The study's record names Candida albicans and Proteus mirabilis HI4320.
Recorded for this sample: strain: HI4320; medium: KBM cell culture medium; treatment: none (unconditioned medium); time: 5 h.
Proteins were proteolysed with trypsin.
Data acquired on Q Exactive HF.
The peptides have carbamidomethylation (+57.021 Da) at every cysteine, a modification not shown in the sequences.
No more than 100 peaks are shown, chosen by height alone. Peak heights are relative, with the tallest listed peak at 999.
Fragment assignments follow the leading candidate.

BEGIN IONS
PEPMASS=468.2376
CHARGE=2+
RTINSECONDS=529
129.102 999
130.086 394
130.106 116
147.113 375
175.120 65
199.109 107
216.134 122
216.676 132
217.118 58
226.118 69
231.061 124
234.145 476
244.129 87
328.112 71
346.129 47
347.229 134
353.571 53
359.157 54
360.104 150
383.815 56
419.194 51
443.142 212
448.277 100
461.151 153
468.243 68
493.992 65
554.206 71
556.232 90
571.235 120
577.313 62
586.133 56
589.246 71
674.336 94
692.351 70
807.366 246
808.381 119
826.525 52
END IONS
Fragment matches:
147.11 y1 +K
234.15 y2 +S
347.23 y3 +L
448.28 y4 +T
577.31 y5 +E
692.35 y6 +D
807.37 y7 +D
244.13 b2 +KD
359.16 b3 +D
589.25 b5 +ET
129.10 y1-18
130.09 y1-17
217.12 y2-17
674.34 y6-18
226.12 b2-18
571.24 b5-18
216.13 a2
231.06 internal DD
360.10 internal DDE
461.15 internal DDET
130.11 y1-18 M+1
Proposed peptide: KDDETLSK (99%)
Mods: none | Mass error: -0.1 ppm | Bond coverage: 7 of 7 | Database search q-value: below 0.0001 | Protein match: Phosphoglycerate kinase (pgk, B4EUH8) | Species: Proteus mirabilis | Neutral mass: 934.461 Da | Order taken from the database: none